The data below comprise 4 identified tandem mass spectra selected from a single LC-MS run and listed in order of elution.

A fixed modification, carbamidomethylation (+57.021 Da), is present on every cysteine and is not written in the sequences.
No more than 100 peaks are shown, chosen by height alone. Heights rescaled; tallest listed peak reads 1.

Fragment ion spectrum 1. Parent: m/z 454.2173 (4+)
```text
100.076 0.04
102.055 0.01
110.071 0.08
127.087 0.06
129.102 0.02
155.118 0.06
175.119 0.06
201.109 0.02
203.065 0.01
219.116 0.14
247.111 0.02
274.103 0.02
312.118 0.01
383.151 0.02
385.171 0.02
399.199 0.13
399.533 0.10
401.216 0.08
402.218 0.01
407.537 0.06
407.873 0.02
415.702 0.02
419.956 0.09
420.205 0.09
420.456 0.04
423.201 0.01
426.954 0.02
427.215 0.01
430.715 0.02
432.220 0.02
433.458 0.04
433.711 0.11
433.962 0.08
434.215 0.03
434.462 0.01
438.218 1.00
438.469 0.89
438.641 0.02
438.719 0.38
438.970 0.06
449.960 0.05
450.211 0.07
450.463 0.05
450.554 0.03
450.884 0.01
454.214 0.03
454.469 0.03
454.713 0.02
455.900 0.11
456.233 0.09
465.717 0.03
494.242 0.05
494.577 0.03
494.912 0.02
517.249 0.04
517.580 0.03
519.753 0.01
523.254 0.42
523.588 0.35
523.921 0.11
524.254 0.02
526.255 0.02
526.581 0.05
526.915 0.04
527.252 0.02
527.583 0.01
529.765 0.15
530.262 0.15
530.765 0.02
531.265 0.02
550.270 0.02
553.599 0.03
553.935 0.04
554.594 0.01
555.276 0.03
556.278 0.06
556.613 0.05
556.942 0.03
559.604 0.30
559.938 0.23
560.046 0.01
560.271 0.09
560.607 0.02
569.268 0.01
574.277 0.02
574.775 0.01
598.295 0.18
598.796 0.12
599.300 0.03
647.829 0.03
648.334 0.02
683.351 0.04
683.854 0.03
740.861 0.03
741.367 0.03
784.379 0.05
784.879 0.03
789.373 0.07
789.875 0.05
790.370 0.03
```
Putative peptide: M[+15.9949]VSDAVHKREDEPER
Confidence in the match: confident, 99%
Calculated monoisotopic mass: 1812.8425 Da | Explained intensity: 73% | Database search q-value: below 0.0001 | Neutral mass: 1812.840 Da | Residues the ladder does not order: R9-E12, P13-E14
Assigned peaks: 438.218 [parent-CH4SO++++] | 438.469 [parent-CH4SO++++ isotope] | 523.254 [y13+++] | 438.719 [parent-CH4SO++++ 2nd isotope] | 523.588 [y13+++ isotope] | 598.295 [y9++] | 529.765 [y8++] | 530.262 [y8++ isotope] | 219.116 [a2] | 399.199 [y9+++] | 598.796 [y9++ isotope] | 455.900 [y11+++] | 523.921 [y13+++ 2nd isotope] | 433.711 [b8-H2O++] | 399.533 [y9+++ isotope] | 456.233 [y11+++ isotope] | 401.216 [y3] | 110.071 [immonium H] | 450.211 [parent-NH3++++ isotope] | 438.970 [parent-CH4SO++++ 3rd isotope] | 556.278 [y14+++] | 175.119 [y1] | 556.613 [y14+++ isotope] | 494.242 [y12+++] | 449.960 [parent-NH3++++] | 784.379 [y13++] | 450.463 [parent-NH3++++ 2nd isotope] | 683.351 [y11++] | 434.215 [b8-H2O++ isotope] | 647.829 [y10++] | 740.861 [y12++] | 555.276 [b6-CH4SO] | 599.300 [y9++ 2nd isotope] | 465.717 [y7++] | 494.577 [y12+++ isotope] | 784.879 [y13++ isotope] | 741.367 [y12++ isotope] | 683.854 [y11++ isotope] | 556.942 [y14+++ 2nd isotope] | 274.103 [int. SDA] | 524.254 [y13+++ 3rd isotope] | 432.220 [y10+++] | 648.334 [y10++ isotope] | 201.109 [y3++] | 530.765 [y8++ 2nd isotope] | 494.912 [y12+++ 2nd isotope] | 385.171 [b4-CH4SO] | 247.111 [b2] | 423.201 [int. DAVH] | 102.055 [immonium E] | 402.218 [y3 isotope]

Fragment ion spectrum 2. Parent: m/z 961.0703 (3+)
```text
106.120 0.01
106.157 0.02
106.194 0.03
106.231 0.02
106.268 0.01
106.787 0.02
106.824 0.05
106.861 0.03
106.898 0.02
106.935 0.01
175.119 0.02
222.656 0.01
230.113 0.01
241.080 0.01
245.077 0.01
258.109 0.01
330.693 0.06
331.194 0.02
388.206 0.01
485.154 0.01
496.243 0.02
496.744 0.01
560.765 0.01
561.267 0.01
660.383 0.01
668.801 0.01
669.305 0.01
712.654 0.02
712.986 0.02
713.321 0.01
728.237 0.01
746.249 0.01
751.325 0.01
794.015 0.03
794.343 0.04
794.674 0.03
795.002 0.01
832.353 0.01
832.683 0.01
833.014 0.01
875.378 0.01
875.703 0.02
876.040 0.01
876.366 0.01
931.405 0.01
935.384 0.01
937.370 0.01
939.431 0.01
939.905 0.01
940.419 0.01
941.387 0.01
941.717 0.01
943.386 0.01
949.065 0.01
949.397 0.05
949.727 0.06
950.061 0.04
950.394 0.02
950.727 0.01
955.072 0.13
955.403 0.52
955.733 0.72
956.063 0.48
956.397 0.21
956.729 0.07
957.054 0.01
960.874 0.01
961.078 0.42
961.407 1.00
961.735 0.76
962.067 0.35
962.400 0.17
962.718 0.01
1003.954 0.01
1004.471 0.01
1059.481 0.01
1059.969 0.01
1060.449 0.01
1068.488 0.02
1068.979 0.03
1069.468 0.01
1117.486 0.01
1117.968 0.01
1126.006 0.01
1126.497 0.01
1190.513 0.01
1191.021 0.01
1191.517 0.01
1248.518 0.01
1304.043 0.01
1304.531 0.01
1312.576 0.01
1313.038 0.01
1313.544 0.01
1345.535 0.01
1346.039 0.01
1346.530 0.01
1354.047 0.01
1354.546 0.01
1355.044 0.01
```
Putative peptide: QEEDEDEEQQRESEESEDSELRR
Confidence in the match: confident, 99%
Calculated monoisotopic mass: 2880.1765 Da | Explained intensity: 8% | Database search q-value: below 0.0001 | Neutral mass: 2880.189 Da | Residues the ladder does not order: Q1-E2, E5-D6, Q9-E12, S13-E14, S16-E17, S19-E20, L21-R22
Assigned peaks: 955.072 [parent-H2O+++] | 330.693 [y5++] | 175.119 [y1] | 331.194 [y5++ isotope] | 496.243 [y8++] | 1191.021 [y19++ isotope] | 832.683 [y20+++ isotope] | 1354.546 [b22++ isotope] | 560.765 [y9++] | 496.744 [y8++ isotope] | 388.206 [y6++] | 1346.039 [b22-NH3++ isotope] | 561.267 [y9++ isotope] | 1345.535 [b22-NH3++] | 668.801 [y11++] | 1059.969 [y17-NH3++] | 258.109 [b2] | 660.383 [y5] | 746.249 [b6] | 939.431 [y15++] | 832.353 [y20+++] | 222.656 [y3++] | 1355.044 [b22++ 2nd isotope] | 1304.043 [y21-NH3++] | 669.305 [y11++ isotope] | 230.113 [a2] | 1191.517 [y19++ 2nd isotope] | 1190.513 [y19++] | 728.237 [b6-H2O] | 485.154 [b4-NH3] | 833.014 [y20+++ 2nd isotope] | 1117.486 [y18-NH3++] | 241.080 [b2-NH3] | 1003.954 [y16++] | 1354.047 [b22++] | 1346.530 [b22-NH3++ 2nd isotope] | 1059.481 [y17-H2O++] | 245.077 [int. ED]

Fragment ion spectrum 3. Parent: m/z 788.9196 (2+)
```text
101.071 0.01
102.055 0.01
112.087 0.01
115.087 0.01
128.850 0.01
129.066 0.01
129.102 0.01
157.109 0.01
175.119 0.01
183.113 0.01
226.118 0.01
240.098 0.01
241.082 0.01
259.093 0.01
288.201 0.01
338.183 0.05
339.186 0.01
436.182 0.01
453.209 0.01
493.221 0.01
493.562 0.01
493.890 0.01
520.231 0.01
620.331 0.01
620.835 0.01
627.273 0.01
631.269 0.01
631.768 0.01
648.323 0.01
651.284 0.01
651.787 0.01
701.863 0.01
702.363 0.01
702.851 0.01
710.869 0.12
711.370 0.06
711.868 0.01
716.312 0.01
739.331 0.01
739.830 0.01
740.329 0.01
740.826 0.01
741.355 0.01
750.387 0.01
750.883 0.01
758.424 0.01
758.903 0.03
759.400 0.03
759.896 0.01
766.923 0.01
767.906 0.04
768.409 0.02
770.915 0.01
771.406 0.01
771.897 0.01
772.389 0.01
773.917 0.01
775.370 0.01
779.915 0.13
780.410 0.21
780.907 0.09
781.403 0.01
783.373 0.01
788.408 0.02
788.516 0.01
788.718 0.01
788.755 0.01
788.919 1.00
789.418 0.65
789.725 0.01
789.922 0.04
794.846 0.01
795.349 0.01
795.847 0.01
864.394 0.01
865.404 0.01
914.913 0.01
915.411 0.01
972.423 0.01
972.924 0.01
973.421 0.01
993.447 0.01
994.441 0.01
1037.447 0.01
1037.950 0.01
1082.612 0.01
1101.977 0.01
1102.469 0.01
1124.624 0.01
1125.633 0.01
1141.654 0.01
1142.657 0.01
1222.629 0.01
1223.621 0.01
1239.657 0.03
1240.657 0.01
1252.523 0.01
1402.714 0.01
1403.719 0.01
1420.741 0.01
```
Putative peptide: RSQQLQNLRDYR
Confidence in the match: probable, 90%
Calculated monoisotopic mass: 1575.8230 Da | Explained intensity: 86% | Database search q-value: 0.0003 | Neutral mass: 1575.825 Da | Residues the ladder does not order: S2-R9
Assigned peaks: 788.919 [parent++] | 789.418 [parent++ isotope] | 780.410 [parent-NH3++] | 779.915 [parent-H2O++] | 710.869 [y11++] | 780.907 [parent-NH3++ isotope] | 711.370 [y11++ isotope] | 338.183 [y2] | 789.922 [parent++ 2nd isotope] | 1239.657 [b10] | 1240.657 [b10 isotope] | 701.863 [b11++] | 175.119 [y1] | 620.331 [b10++] | 702.363 [b11++ isotope] | 453.209 [y3] | 1222.629 [b10-NH3] | 1124.624 [b9] | 781.403 [parent-NH3++ 2nd isotope] | 339.186 [y2 isotope] | 157.109 [y1-H2O] | 101.071 [immonium Q] | 711.868 [y11++ 2nd isotope] | 1125.633 [b9 isotope] | 620.835 [b10++ isotope] | 1420.741 [y11] | 1402.714 [b11] | 1403.719 [b11 isotope] | 436.182 [y3-NH3] | 112.087 [immonium R-NH3]

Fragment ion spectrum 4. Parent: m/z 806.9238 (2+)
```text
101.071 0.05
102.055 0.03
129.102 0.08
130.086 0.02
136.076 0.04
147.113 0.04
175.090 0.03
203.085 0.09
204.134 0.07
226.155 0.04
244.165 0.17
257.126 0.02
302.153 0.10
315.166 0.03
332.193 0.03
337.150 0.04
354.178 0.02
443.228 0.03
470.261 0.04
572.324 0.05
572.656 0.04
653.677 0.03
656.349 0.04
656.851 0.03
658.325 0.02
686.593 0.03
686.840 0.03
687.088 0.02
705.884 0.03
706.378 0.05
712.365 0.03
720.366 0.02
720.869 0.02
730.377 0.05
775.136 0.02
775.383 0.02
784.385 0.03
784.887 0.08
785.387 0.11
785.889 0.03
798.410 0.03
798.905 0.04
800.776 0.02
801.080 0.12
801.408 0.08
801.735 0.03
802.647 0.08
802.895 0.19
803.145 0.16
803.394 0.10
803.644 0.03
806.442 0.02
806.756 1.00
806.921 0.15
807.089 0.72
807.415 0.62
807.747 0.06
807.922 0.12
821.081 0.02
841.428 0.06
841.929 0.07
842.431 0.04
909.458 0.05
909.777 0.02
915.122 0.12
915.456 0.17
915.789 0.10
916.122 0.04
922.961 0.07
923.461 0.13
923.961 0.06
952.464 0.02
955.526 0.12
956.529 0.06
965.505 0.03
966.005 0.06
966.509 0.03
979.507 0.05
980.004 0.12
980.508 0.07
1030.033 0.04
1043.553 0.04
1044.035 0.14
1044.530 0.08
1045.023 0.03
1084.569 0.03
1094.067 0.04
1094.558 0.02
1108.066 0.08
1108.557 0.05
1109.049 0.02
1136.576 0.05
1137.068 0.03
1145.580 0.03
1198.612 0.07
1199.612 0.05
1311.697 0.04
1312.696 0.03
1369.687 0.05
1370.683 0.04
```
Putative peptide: MAVLNEPKPYPEPK
Confidence in the match: confident, 99%
Calculated monoisotopic mass: 1611.8331 Da | Explained intensity: 20% | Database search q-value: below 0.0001 | Neutral mass: 1611.833 Da | Residues the ladder does not order: M1-A2, P7-K8, P9-Y10, P11-E12
Assigned peaks: 244.165 [y2] | 806.921 [parent++] | 955.526 [y8] | 302.153 [b3] | 203.085 [b2] | 129.102 [y1-H2O] | 1198.612 [y10] | 956.529 [y8 isotope] | 1199.612 [y10 isotope] | 1369.687 [b12] | 730.377 [y6] | 147.113 [y1] | 656.349 [y11++] | 1370.683 [b12 isotope] | 136.076 [immonium Y] | 470.261 [y4] | 226.155 [y2-H2O] | 1311.697 [y11] | 705.884 [y12++] | 656.851 [y11++ isotope] | 798.410 [parent-NH3++] | 712.365 [y6-H2O] | 175.090 [a2] | 1312.696 [y11 isotope] | 1084.569 [y9] | 102.055 [immonium E] | 658.325 [b6] | 130.086 [y1-NH3]

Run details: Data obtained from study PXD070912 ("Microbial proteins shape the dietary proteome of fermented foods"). Bead-beating lysis in 5% SDS, S-Trap digestion with trypsin, 1 µg peptides on 75 cm PepMap C18 nanoLC, 140 min gradient, Orbitrap Exploris 480 DDA top-15. Proteins were cut into peptides with trypsin. Data were collected with HCD fragmentation on Orbitrap Exploris 480.